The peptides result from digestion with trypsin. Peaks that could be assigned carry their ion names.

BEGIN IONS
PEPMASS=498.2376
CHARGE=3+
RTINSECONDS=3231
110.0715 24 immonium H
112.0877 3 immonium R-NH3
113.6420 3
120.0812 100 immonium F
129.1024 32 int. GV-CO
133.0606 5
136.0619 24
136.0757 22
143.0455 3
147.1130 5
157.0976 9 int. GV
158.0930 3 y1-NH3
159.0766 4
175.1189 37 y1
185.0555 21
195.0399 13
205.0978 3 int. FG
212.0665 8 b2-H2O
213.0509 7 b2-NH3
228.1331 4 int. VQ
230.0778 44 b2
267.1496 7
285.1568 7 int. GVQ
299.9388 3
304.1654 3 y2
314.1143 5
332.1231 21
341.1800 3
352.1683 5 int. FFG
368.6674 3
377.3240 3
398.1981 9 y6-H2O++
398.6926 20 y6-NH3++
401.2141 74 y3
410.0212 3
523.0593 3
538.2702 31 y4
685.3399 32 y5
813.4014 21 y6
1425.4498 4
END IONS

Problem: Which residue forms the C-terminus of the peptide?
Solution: R, that is, arginine.

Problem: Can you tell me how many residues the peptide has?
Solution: 12 residues.

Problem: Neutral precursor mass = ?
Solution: 1491.691 Da, i.e. (m/z − 1.00728) × 3.

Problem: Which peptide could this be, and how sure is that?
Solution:
1. DNFFGVQFHPER - high, 99%

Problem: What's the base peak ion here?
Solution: m/z 120.0812 is labelled immonium F, which refers to the immonium ion of phenylalanine.

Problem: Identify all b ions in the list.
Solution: b2.